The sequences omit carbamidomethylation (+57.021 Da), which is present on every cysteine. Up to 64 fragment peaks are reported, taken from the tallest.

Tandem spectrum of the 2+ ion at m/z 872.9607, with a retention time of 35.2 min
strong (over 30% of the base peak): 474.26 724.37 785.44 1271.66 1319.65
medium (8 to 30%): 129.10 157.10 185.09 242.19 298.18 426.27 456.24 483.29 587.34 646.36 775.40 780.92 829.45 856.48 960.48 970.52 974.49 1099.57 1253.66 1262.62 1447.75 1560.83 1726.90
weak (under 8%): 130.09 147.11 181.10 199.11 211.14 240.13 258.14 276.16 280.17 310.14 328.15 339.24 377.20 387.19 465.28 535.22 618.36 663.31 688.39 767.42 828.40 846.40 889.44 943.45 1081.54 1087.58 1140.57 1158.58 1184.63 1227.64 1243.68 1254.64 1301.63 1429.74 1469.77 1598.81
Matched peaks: 147.11 -> y1, 276.16 -> y2, 377.20 -> y3, 474.26 -> y4, 587.34 -> y5, 688.39 -> y6, 785.44 -> y7, 856.48 -> y8, 970.52 -> y9, 1099.57 -> y10, 1262.62 -> y11, 1319.65 -> y12, 1447.75 -> y13, 724.37 -> y13(2+), 1560.83 -> y14, 780.92 -> y14(2+), 829.45 -> y15(2+), 185.09 -> b2, 298.18 -> b3, 426.27 -> b4, 483.29 -> b5, 646.36 -> b6, 775.40 -> b7, 889.44 -> b8, 960.48 -> b9, 1158.58 -> b11, 1271.66 -> b12, 1469.77 -> b14, 1598.81 -> b15, 129.10 -> y1-H2O, 130.09 -> y1-NH3, 258.14 -> y2-H2O, 456.24 -> y4-H2O, 767.42 -> y7-H2O, 1081.54 -> y10-H2O, 1301.63 -> y12-H2O, 1429.74 -> y13-H2O, 280.17 -> b3-H2O, 465.28 -> b5-H2O, 943.45 -> b9-NH3, 1140.57 -> b11-H2O, 1253.66 -> b12-H2O, 1254.64 -> b12-NH3, 157.10 -> a2, 618.36 -> a6, 1243.68 -> a12, 181.10 -> int PT-H2O, 199.11 -> int PT, 211.14 -> int PL, 242.19 -> int LK, 310.14 -> int PTE-H2O, 328.15 -> int PTE, 339.24 -> int PLK
Candidate peptides:
  SPLKGYENAPTLPTEK 99%
Elemental formula: C78H125N19O26 | Calculated monoisotopic mass: 1743.9043 Da | Error: +1.5 ppm | Share of listed intensity explained: 92% | Species: Sordaria macrospora | Observed mass: 1743.907 Da | Residues the ladder does not order: none

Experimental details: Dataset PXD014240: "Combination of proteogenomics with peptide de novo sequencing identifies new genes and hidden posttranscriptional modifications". Sample species: Sordaria macrospora. Experimental condition: strain: R19027 (wild type); genotype: wild type; genome: PRJNA391581; material: mycelium; time: 7 days; medium: BMM liquid medium; method: trypsin digestion, pH 8. Cleaved with trypsin.